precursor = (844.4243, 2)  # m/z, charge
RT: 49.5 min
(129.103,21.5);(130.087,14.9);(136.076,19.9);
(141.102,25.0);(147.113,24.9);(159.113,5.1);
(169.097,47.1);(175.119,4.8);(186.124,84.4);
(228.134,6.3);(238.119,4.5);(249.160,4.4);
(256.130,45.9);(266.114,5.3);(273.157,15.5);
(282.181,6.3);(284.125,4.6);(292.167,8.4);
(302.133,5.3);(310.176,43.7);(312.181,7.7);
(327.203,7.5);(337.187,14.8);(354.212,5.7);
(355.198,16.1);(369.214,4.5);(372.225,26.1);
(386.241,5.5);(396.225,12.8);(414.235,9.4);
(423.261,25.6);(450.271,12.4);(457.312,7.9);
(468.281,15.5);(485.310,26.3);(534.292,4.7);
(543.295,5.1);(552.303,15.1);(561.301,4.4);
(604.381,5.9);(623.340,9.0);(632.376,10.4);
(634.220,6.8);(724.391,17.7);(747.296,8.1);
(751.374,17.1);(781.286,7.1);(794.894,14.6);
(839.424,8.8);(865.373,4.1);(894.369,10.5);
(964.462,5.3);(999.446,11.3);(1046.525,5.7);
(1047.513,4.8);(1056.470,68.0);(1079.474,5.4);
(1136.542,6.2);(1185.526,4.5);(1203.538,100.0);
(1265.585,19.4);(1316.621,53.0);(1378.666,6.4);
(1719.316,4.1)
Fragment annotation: 129.10 is y1-18, 130.09 is y1-17, 136.08 is immonium Y, 147.11 is y1, 159.11 is a2, 169.10 is b2-18, 273.16 is internal SK(cam), 284.13 is internal TAE-18, 292.17 is y2-18, 302.13 is internal TAE, 310.18 is y2, 354.21 is b3-18, 355.20 is b3-17, 372.23 is b3, 386.24 is internal SK(cam)L, 423.26 is y3, 457.31 is a4, 468.28 is b4-17, 485.31 is b4, 534.29 is y4-18, 552.30 is y4, 604.38 is a5, 623.34 is y5, 632.38 is b5, 724.39 is y6, 751.37 is y12^2, 794.89 is y13^2, 839.42 is y7, 964.46 is b8, 999.45 is y8, 1056.47 is y9, 1136.54 is b10, 1185.53 is y10-18, 1203.54 is y10, 1265.59 is b11, 1316.62 is y11, 1378.67 is b12
Best candidate: VSK(cam)LFGC(cam)DTAELYK
Confidence: 90%
Modifications: carbamidomethylation on K3 and carbamidomethylation on C7
Formula: C75H118N18O24S
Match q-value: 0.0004
Measured neutral mass: 1686.834 Da
Order taken from the database: none

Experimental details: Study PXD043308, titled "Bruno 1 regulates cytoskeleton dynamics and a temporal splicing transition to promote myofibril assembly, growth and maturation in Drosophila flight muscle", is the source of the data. The material is from Drosophila melanogaster. Recorded for this sample: material: flight muscle. Digestion protease: trypsin. Which instrument and fragmentation? Q Exactive HF and HCD.